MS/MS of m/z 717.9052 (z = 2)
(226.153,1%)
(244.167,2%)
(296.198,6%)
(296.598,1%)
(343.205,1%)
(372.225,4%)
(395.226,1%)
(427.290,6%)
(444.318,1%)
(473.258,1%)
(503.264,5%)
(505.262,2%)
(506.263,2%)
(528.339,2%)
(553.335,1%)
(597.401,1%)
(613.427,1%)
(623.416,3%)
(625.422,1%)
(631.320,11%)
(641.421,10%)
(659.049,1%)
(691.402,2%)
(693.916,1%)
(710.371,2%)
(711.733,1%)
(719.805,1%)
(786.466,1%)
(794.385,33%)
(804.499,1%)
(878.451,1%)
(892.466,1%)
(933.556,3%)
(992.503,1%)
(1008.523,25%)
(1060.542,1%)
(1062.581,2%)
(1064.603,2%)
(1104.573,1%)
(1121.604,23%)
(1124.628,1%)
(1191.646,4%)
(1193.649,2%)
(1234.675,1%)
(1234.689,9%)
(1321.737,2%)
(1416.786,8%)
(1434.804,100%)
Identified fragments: 244.167 is y2+ +PK | 372.225 is y3+ +Q | 503.264 is y4+ +M | 631.320 is y5+ +Q | 794.385 is y6+ +Y | 1008.523 is y7+ +K[hydroxyisobutyryl] | 1121.604 is y8+ +L | 1234.689 is y9+ +I | 1321.737 is y10+ +S | 427.290 is b4+ | 641.421 is b5+ +K[hydroxyisobutyryl] | 804.499 is b6+ +Y | 1191.646 is b9+ +QMQ | 226.153 is y2-H2O+ | 1104.573 is y8-NH3+ | 296.198 is b3-H2O+ | 623.416 is b5-H2O+ | 786.466 is b6-H2O+ | 613.427 is a5+ | 1434.804 is p+ | 506.263 is int K[hydroxyisobutyryl]YQ | 528.339 is int SILK[hydroxyisobutyryl]
Best candidate: LSILK[hydroxyisobutyryl]YQMQPK, 90%
Modifications: hydroxyisobutyrylation on K5; Elemental formula: C66H111N15O18S; Theoretical neutral mass: 1433.7952 Da; Precursor error: +0.4 ppm; Matched intensity: 85%; Bonds covered: 9 of 10; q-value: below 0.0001; Protein match: Lambda-crystallin homolog (Cryl1, Q99KP3); Location: 309-319; Species: Mus musculus; Measured neutral mass: 1433.796 Da

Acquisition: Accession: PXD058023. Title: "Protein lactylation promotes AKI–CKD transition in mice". The analysed material came from Mus musculus. Conditions of this sample: material: kidney. The proteins underwent trypsin digestion. What were the spectra measured on? timsTOF Pro. The software merged each recognised isotope cluster into one peak at charge 1.